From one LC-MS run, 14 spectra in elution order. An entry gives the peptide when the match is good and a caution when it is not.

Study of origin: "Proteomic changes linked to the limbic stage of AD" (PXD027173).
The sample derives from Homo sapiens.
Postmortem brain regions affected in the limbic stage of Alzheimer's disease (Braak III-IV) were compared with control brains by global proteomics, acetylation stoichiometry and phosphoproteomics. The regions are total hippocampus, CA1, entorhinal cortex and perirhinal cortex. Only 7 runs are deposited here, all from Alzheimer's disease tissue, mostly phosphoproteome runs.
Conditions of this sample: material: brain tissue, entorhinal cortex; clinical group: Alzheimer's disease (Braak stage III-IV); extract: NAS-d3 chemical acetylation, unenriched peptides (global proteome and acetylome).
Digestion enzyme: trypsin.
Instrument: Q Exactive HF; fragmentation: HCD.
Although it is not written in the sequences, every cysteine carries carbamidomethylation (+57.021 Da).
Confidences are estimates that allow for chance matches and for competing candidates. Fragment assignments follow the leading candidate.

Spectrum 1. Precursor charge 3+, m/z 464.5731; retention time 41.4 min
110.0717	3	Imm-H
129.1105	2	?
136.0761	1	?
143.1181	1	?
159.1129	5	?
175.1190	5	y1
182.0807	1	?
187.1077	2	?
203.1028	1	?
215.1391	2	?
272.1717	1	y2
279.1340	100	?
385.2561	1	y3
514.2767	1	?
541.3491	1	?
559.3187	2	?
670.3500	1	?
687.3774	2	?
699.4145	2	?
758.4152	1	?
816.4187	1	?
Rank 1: PGNTGSQDHILPR
Certainty: leaning, 70%

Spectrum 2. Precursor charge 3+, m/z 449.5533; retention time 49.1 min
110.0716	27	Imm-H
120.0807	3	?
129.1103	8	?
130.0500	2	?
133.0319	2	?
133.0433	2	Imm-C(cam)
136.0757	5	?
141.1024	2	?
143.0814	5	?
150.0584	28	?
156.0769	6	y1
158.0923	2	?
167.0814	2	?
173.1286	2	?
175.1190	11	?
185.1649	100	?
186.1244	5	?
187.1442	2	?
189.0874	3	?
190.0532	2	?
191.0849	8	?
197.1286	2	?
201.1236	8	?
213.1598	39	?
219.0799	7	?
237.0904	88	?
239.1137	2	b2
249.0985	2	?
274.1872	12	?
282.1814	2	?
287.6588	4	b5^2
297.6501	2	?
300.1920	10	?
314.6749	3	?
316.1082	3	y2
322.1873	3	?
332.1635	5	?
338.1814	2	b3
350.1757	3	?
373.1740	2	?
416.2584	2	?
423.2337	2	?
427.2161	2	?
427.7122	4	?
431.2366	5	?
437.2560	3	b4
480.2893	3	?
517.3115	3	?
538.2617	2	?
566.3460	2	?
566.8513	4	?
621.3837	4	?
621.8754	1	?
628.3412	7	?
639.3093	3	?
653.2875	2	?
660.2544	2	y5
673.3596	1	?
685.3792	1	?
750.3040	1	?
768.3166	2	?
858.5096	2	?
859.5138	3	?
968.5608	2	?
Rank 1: HTVVHLACICH
Certainty: tentative, 55%

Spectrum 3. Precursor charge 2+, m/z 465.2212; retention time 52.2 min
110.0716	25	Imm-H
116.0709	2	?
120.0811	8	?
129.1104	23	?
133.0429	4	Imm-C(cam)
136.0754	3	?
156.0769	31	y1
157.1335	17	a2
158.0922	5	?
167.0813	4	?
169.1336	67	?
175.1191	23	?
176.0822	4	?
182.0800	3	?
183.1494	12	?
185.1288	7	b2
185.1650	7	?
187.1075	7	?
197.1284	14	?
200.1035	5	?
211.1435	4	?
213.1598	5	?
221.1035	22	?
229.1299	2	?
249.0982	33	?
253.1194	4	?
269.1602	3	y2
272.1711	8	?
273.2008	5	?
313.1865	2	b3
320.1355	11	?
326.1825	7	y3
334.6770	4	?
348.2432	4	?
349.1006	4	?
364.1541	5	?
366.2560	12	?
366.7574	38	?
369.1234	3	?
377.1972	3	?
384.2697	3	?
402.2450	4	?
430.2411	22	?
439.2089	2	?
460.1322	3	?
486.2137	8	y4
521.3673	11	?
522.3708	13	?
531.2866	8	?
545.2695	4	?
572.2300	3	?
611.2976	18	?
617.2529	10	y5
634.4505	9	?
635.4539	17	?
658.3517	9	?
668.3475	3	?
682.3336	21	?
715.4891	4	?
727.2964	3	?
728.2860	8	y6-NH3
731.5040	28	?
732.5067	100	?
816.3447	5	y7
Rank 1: LAQMCGLH
Certainty: fairly confident, 95%

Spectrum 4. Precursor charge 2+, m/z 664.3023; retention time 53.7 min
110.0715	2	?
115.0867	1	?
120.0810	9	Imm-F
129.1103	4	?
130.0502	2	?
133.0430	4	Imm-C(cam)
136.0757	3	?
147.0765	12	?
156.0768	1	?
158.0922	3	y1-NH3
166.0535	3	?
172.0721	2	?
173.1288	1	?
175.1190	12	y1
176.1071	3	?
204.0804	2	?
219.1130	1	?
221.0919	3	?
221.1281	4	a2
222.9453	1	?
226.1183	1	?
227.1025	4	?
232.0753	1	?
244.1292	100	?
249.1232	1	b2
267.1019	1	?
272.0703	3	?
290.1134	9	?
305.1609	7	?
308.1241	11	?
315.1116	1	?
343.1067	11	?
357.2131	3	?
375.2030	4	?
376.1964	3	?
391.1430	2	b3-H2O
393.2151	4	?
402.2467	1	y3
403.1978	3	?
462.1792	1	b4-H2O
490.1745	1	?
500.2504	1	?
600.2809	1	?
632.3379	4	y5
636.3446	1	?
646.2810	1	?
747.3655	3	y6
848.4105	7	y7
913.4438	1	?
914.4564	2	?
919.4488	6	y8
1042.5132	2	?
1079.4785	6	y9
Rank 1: FTCATDTENIR
Certainty: confident, 99%

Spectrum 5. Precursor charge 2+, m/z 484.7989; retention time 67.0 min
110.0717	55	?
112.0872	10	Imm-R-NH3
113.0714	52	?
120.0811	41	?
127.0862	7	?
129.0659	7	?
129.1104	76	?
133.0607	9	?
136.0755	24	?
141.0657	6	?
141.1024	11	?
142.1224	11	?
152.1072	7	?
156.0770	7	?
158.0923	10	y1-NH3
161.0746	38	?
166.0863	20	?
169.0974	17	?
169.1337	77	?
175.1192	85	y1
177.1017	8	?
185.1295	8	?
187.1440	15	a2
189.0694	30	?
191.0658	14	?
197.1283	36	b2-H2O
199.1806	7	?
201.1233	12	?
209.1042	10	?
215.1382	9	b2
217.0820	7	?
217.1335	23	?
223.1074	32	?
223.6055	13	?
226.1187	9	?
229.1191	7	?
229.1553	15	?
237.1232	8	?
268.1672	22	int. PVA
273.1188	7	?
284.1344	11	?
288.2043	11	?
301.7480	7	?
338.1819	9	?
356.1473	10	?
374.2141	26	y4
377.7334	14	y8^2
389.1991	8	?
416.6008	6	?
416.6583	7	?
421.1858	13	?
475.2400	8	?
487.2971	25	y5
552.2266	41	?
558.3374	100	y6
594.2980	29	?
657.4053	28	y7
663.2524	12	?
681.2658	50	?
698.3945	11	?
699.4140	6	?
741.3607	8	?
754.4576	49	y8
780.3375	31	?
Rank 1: LTPVAIAAGR
Certainty: confident, 99%

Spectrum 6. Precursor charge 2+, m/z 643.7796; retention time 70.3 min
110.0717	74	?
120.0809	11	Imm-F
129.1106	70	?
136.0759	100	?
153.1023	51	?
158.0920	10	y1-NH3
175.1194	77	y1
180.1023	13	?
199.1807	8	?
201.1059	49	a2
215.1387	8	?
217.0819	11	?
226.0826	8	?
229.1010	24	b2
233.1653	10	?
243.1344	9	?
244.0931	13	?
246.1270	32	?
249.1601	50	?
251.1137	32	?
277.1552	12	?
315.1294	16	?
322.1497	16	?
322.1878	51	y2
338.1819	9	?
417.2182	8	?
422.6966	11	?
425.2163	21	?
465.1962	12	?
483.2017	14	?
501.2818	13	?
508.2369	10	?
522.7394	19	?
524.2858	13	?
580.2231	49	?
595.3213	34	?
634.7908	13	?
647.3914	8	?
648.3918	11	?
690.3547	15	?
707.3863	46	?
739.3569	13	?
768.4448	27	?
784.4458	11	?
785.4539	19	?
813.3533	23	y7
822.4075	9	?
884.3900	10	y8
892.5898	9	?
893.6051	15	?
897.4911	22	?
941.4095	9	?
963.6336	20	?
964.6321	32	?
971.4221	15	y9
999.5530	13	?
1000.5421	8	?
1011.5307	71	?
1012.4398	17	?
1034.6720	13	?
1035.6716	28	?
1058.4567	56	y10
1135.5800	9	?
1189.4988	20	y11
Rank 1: PMSSASMASDFR
Certainty: confident, 99%

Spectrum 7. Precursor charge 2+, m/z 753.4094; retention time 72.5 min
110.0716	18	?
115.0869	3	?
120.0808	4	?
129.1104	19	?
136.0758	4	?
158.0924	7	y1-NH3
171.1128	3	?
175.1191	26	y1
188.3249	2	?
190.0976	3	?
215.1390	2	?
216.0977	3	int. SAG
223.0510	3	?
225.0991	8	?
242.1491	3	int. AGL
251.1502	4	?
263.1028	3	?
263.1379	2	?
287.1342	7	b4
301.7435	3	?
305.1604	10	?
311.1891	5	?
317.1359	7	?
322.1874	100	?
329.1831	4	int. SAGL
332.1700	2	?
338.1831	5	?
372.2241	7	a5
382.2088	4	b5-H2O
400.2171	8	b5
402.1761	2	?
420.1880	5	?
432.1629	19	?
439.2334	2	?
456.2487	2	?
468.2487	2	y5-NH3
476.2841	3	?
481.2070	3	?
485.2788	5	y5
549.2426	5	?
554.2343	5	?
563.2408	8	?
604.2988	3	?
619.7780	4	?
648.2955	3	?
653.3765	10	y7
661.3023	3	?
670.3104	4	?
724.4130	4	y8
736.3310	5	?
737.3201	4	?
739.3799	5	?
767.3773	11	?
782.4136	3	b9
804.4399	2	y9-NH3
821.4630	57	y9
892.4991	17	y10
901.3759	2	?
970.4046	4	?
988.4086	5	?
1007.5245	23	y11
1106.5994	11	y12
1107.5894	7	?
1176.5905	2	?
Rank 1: ASAGLVDAPAPAPAAAR
Certainty: confident, 99%

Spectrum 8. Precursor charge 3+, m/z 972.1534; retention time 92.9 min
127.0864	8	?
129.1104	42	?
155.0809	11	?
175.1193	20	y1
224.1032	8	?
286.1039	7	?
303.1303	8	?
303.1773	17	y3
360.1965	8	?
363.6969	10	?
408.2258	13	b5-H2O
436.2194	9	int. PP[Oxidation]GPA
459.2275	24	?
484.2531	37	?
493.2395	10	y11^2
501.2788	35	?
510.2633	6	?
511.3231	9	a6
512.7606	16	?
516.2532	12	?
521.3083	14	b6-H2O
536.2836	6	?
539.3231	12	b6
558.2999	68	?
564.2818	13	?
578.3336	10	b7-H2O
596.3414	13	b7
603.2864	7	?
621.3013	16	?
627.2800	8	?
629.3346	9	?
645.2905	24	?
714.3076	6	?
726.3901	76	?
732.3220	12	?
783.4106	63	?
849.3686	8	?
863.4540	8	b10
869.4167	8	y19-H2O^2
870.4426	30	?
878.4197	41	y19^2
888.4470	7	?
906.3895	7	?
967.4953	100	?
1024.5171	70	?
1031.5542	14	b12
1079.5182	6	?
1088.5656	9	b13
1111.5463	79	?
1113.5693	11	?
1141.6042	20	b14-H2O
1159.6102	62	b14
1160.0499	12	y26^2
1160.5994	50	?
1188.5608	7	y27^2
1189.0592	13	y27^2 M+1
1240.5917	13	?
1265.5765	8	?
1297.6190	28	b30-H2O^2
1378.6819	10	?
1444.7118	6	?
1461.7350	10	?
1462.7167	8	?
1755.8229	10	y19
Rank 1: GLTGPIGPP[Oxidation]GPAGANGEKGEVGP[Oxidation]P[Oxidation]GP[Oxidation]AGSAGAR
Certainty: doubtful, 35%

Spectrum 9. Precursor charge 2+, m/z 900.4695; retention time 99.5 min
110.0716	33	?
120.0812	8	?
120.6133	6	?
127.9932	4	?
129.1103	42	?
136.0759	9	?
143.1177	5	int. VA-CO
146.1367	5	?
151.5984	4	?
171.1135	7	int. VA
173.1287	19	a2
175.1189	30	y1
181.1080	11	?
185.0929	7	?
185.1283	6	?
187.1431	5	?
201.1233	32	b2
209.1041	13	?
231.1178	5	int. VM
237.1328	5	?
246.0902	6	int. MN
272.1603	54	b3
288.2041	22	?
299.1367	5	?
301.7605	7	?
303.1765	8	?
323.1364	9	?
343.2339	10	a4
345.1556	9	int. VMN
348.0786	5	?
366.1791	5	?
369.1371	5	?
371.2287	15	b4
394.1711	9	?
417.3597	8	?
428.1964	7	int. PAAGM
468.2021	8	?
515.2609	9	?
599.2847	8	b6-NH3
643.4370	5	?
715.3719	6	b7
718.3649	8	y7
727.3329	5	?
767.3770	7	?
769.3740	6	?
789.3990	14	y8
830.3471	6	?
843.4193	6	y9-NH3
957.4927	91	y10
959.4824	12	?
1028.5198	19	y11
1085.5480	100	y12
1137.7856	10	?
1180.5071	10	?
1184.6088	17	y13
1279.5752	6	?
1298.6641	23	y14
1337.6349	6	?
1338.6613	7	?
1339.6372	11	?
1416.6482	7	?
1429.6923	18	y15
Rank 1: TVAVMNVGAPAAGMNAAVR
Certainty: confident, 99%

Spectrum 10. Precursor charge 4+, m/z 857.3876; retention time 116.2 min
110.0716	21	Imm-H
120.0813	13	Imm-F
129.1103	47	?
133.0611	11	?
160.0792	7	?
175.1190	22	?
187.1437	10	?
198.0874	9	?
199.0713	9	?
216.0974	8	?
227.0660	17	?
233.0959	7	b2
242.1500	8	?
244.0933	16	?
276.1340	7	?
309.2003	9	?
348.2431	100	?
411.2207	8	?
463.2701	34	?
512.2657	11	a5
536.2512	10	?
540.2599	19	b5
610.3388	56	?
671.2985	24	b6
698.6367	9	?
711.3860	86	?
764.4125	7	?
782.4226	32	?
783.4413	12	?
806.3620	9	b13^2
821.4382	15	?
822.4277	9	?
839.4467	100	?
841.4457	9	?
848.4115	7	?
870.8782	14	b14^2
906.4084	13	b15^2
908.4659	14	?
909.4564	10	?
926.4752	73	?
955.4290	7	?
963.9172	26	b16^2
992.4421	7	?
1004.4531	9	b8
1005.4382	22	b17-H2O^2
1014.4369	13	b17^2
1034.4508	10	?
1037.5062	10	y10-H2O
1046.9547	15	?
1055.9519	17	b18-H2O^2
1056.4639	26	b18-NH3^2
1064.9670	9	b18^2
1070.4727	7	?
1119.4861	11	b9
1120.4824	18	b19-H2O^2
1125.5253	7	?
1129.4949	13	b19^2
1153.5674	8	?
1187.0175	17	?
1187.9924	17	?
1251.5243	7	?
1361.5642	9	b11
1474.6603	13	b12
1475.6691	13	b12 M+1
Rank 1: MTVAHMWFDNQIHEADTTENQSGVSFDKTS
Certainty: fairly confident, 90%

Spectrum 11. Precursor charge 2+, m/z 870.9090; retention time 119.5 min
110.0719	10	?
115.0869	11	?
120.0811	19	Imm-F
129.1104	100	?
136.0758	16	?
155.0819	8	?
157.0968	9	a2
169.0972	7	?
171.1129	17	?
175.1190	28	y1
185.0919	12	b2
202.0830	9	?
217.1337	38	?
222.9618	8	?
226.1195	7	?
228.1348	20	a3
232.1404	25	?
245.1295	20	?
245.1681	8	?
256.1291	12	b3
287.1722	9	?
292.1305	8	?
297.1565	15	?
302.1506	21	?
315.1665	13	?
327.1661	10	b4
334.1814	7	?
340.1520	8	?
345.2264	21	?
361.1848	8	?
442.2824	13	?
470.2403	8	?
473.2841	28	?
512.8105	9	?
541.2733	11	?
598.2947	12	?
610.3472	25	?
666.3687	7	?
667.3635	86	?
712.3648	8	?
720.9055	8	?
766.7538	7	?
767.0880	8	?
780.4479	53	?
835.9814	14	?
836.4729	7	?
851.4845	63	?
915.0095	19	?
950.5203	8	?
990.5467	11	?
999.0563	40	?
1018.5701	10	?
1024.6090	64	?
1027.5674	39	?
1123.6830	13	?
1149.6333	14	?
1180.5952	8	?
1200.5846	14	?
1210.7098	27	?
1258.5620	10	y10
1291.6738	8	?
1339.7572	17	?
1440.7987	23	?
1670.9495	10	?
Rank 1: SPAAGVDFELESFSER
Certainty: tentative, 50%

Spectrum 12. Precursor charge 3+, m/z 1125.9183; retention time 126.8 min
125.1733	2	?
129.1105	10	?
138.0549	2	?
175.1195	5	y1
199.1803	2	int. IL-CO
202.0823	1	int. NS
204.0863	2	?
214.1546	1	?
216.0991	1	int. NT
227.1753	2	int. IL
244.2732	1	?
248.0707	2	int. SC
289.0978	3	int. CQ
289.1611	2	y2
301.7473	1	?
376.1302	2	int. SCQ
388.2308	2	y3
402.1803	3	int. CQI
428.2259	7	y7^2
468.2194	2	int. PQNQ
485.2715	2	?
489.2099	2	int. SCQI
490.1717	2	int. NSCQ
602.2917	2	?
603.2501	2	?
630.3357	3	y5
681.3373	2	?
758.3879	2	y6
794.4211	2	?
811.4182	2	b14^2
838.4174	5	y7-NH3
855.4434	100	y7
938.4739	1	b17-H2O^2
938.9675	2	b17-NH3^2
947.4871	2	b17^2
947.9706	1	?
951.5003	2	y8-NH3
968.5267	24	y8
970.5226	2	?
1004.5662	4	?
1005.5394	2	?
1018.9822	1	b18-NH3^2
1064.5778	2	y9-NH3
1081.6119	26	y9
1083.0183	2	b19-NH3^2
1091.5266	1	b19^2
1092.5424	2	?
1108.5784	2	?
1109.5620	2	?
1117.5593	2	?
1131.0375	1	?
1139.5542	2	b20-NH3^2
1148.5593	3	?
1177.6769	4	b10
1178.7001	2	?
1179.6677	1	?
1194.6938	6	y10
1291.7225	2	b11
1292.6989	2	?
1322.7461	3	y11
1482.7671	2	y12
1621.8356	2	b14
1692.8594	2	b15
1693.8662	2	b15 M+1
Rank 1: VICILSHP[Oxidation]IKNTNDANSCQIIIPQNQVNR
Certainty: leaning, 70%

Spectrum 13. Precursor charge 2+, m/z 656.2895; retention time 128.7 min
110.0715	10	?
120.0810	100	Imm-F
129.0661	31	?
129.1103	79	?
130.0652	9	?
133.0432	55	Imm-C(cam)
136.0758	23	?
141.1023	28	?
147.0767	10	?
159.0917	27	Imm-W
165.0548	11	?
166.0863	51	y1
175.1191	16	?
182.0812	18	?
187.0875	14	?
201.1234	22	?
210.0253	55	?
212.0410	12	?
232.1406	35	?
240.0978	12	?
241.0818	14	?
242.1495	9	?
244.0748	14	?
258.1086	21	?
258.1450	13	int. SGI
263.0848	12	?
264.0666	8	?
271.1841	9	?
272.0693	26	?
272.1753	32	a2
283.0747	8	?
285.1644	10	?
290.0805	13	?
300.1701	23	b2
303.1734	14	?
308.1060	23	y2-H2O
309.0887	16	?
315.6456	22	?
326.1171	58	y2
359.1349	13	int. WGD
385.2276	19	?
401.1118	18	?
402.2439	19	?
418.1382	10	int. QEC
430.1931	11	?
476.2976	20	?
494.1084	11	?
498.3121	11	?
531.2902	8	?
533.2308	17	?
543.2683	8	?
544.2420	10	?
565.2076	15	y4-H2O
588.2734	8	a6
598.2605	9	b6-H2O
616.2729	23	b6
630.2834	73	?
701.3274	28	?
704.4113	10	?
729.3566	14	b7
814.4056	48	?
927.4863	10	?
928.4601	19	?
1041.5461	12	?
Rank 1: LWGDSGIQECF
Certainty: confident, 99%

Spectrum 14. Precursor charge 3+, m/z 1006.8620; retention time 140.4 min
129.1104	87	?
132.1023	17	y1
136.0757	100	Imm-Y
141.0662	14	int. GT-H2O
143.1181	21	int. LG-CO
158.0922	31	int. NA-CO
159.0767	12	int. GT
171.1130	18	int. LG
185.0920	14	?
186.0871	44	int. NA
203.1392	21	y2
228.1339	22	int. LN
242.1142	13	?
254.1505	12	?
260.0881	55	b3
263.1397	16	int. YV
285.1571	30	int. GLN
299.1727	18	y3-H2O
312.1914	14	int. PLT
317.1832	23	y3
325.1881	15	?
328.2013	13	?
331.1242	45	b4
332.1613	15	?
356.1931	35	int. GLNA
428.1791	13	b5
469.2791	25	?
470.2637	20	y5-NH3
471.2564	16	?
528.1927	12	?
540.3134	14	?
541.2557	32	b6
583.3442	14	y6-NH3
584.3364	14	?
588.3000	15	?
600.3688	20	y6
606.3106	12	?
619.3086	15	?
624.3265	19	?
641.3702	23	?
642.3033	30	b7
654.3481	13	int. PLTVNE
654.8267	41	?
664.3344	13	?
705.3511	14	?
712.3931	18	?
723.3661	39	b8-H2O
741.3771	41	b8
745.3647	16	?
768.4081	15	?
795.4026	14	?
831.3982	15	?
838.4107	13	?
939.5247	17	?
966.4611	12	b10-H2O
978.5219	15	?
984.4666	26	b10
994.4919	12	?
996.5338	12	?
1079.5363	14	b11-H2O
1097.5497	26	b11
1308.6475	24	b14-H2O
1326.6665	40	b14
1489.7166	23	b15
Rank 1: SGDAPLTVNELGTAYVSATTGAVATALGLNAL
Certainty: fairly confident, 90%